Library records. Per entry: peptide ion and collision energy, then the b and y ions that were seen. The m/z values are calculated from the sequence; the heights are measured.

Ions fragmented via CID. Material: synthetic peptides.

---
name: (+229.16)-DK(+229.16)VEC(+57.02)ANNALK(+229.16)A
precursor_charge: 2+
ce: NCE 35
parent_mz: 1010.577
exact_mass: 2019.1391
mz_array: [345.20,447.31,560.40,631.43,638.34,695.36,702.46,730.88,745.48,787.42,801.52,838.48,859.52,930.56,966.05,1090.59,1161.63,1219.63,1275.68,1318.70,1389.72,1460.76,1573.84,1675.96]
intensity_array: [3.0,10.0,7.0,5.0,1.0,6.0,9.0,8.0,5.0,4.0,9.0,100.0,7.0,22.0,87.0,16.0,4.0,10.0,6.0,6.0,8.0,9.0,12.0,4.0]
ion: ["b1","y2","y3","y4","b7^2","b8^2","b2","b9^2","y5","b10^2","b3","y11^2","y6","y7","b11^2","y8","b6","y9","b7","y10","b8","b9","b10","y11"]

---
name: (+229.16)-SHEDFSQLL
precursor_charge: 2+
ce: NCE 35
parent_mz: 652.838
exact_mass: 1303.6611
mz_array: [245.19,349.67,423.20,454.26,466.72,530.75,583.30,587.29,698.33,845.40,932.43,1060.49]
intensity_array: [1.0,2.0,6.0,1.0,4.0,79.0,2.0,100.0,4.0,6.0,4.0,5.0]
ion: ["y2","b4^2","b5^2","b2","b6^2","b7^2","b3","b8^2","b4","b5","b6","b7"]

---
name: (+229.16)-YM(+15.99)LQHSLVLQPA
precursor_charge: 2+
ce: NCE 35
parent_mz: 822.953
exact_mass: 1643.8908
mz_array: [503.25,559.80,609.33,665.87,729.90,778.43,781.41,918.47,1118.59,1217.66,1330.74,1458.80]
intensity_array: [2.0,7.0,22.0,22.0,100.0,14.0,1.0,1.0,2.0,3.0,3.0,1.0]
ion: ["b6^2","b7^2","b8^2","b9^2","b10^2","b11^2","b4","b5","b7","b8","b9","b10"]

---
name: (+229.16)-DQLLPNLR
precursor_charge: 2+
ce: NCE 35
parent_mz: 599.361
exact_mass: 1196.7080
mz_array: [175.12,288.20,345.20,473.26,499.30,586.34,612.38,699.42,725.47,796.48,853.53,910.52,1023.60]
intensity_array: [5.0,3.0,33.0,21.0,34.0,38.0,14.0,100.0,16.0,1.0,43.0,17.0,12.0]
ion: ["y1","y2","b1","b2","y4","b3","y5","b4","y6","b5","y7","b6","b7"]

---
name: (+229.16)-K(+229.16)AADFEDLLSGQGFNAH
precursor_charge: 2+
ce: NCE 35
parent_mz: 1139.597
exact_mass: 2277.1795
mz_array: [341.16,488.23,545.25,587.43,644.30,658.47,674.88,729.50,730.33,731.42,774.94,803.45,817.36,844.53,867.48,895.99,930.44,969.52,991.60,1026.54,1043.53,1062.06,1120.64,1158.55,1235.67,1287.60,1348.75,1434.66,1461.84,1548.87,1549.69,1605.89,1620.73,1691.77,1733.95,1790.97,1938.04]
intensity_array: [1.0,2.0,8.0,10.0,2.0,6.0,6.0,6.0,10.0,9.0,6.0,3.0,17.0,69.0,16.0,11.0,7.0,14.0,5.0,42.0,29.0,100.0,11.0,5.0,63.0,2.0,20.0,26.0,37.0,12.0,7.0,5.0,2.0,5.0,14.0,3.0,6.0]
ion: ["y3","y4","y5","b1","y12^2","b2","b8^2","b3","y7","b9^2","b10^2","b11^2","y8","b4","b12^2","b13^2","y9","b14^2","b5","b15^2","y10","b16^2","b6","y11","b7","y12","b8","y13","b9","b10","y14","b11","y15","y16","b12","b13","b14"]

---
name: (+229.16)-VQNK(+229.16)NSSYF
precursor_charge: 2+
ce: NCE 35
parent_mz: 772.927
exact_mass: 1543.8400
mz_array: [329.15,416.18,457.30,464.80,487.76,521.82,565.34,571.34,608.86,617.26,690.39,928.60,974.51,1042.64,1088.56,1129.67,1216.62]
intensity_array: [19.0,2.0,11.0,15.0,2.0,23.0,32.0,11.0,80.0,6.0,100.0,5.0,19.0,3.0,14.0,2.0,24.0]
ion: ["y2","y3","b2","b4^2","y6^2","b5^2","b6^2","b3","b7^2","y5","b8^2","b4","y6","b5","y7","b6","y8"]

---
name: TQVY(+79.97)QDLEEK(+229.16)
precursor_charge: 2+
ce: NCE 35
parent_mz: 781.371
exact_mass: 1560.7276
mz_array: [230.11,329.18,376.28,431.74,495.77,505.32,572.21,617.28,634.36,666.82,700.27,730.85,747.45,815.30,862.47,928.38,990.53,1057.42,1186.47,1233.56,1332.63]
intensity_array: [19.0,19.0,98.0,1.0,2.0,100.0,38.0,8.0,80.0,66.0,36.0,16.0,55.0,23.0,63.0,25.0,44.0,31.0,34.0,58.0,32.0]
ion: ["b2","b3","y1","y5^2","y6^2","y2","b4","y7^2","y3","y8^2","b5","y9^2","y4","b6","y5","b7","y6","b8","b9","y7","y8"]

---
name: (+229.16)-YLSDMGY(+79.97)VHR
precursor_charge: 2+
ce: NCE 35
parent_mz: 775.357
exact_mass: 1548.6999
mz_array: [312.18,393.23,411.25,506.32,522.70,593.35,654.28,688.30,708.38,711.30,839.42,842.34,896.44,957.36,1044.40,1139.47,1157.48,1238.54,1375.60]
intensity_array: [3.0,23.0,3.0,18.0,3.0,8.0,4.0,11.0,100.0,23.0,7.0,98.0,4.0,8.0,22.0,13.0,25.0,12.0,19.0]
ion: ["y2","b1","y3","b2","y8^2","b3","y4","b9^2","b4","y5","b5","y6","b6","y7","y8","b7","y9","b8","b9"]

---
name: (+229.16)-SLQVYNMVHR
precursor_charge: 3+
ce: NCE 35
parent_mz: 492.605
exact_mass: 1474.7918
mz_array: [175.12,271.65,312.18,317.20,328.67,410.20,411.25,430.29,459.73,542.29,558.34,651.35,656.33,657.41,819.39,820.48,918.46,934.52,1065.56,1164.63]
intensity_array: [6.0,3.0,16.0,2.0,5.0,27.0,40.0,12.0,10.0,25.0,53.0,18.0,61.0,100.0,22.0,20.0,4.0,8.0,2.0,2.0]
ion: ["y1","y4^2","y2","b1","y5^2","y6^2","y3","b2","y7^2","y4","b3","b9^2","y5","b4","y6","b5","y7","b6","b7","b8"]

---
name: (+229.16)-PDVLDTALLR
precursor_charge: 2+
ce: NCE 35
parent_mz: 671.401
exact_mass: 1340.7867
mz_array: [288.20,344.70,401.29,442.25,472.32,541.32,573.37,654.40,688.40,769.43,801.48,870.48,900.55,941.51,1015.58,1054.60,1167.68]
intensity_array: [1.0,2.0,1.0,53.0,2.0,10.0,100.0,13.0,5.0,91.0,8.0,4.0,43.0,14.0,3.0,15.0,10.0]
ion: ["y2","y6^2","y3","b2","y4","b3","y5","b4","y6","b5","y7","b6","y8","b7","y9","b8","b9"]

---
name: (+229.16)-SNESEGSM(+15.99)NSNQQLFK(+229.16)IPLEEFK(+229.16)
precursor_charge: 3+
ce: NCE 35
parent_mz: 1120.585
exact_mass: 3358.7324
mz_array: [376.28,523.34,560.29,652.39,731.46,776.36,781.43,804.99,833.38,861.53,894.51,925.56,989.59,991.57,1046.61,1067.45,1090.13,1104.65,1128.55,1185.09,1268.53,1290.16,1292.70,1354.68,1400.73,1419.21,1461.91,1492.74,1608.98]
intensity_array: [8.7,8.7,8.7,8.7,8.7,13.0,4.3,8.7,4.3,8.7,4.3,8.7,4.3,100.0,4.3,13.0,13.0,17.4,17.4,65.2,4.3,8.7,13.0,8.7,4.3,4.3,8.7,8.7,8.7]
ion: ["y1","y2","b3","y3","y8^2","b5","y4","y9^2","b6","y10^2","y5","y11^2","y12^2","y6","y13^2","b8","y14^2","y7","b16^2","b17^2","b10","b19^2","y18^2","b20^2","y20^2","b21^2","y8","b22^2","y9"]

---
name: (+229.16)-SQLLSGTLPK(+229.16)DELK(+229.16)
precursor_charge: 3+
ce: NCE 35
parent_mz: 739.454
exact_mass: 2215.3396
mz_array: [317.20,376.28,445.26,489.36,545.85,558.34,594.37,618.40,650.92,671.43,701.44,729.95,733.43,758.46,773.47,799.98,815.48,830.01,864.50,886.55,916.53,921.04,950.58,1029.61,1090.69,1187.74,1300.82,1545.93]
intensity_array: [6.4,24.4,11.5,16.7,3.8,20.5,74.4,34.6,17.9,25.6,15.4,32.1,12.8,9.0,29.5,37.2,10.3,25.6,19.2,23.1,12.8,12.8,14.1,100.0,2.6,17.9,2.6,1.3]
ion: ["b1","y1","b2","y2","y5^2","b3","y6^2","y3","y7^2","b4","y8^2","y9^2","y4","b5","y10^2","b11^2","b6","y11^2","b12^2","y12^2","b7","b13^2","y13^2","b8","y5","y6","y7","y10"]